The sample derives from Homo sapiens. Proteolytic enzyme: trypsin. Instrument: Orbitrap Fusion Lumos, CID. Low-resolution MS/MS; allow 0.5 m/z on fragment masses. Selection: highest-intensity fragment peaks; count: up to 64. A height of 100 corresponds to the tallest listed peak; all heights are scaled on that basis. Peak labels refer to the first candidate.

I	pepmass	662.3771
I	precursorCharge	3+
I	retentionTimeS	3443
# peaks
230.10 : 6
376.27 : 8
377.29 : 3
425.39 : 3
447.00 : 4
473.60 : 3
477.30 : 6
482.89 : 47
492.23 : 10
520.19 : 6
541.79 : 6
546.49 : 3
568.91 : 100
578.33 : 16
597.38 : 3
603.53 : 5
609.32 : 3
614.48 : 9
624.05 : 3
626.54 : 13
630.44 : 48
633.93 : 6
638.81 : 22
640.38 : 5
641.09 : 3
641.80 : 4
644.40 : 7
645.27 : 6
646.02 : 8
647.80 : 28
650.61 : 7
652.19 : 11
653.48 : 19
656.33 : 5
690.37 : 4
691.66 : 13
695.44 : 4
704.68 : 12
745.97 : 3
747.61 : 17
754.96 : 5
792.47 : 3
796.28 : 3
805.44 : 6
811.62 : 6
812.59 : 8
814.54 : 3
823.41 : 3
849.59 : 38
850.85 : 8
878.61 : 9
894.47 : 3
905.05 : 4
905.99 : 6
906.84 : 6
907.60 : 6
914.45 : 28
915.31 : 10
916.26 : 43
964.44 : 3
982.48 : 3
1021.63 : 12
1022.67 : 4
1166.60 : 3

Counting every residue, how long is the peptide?
Its length is 12 residues.

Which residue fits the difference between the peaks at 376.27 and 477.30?
With a residue mass of 101.05, threonine (T) matches the gap of 101.03.

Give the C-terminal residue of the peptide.
That is lysine (K).

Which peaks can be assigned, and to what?
376.27 is y1 | 477.30 is y2 | 482.89 is y7(2+) or b4(2+) | 492.23 is b2 | 568.91 is y9(2+) or b6(2+) | 578.33 is y3 | 597.38 is b7(2+) | 638.81 is b8-18(2+) | 647.80 is b8(2+) | 691.66 is y4 | 704.68 is b9(2+) | 747.61 is y10(2+) | 754.96 is b10(2+) | 792.47 is y5 | 849.59 is y6 or b3 | 1021.63 is y8 or b5

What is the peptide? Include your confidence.
[TMT6plex]-FDK[TMT6plex]DGDGTITTK[TMT6plex]
Assignment confidence: almost certain, 99%
Next best: none

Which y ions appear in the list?
y1, y2, y3, y4, y5 and y10.

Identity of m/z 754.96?
Peak at m/z 754.96, assigned b10(2+): the first 10 residues (FDKDGDGTIT), charge 2+.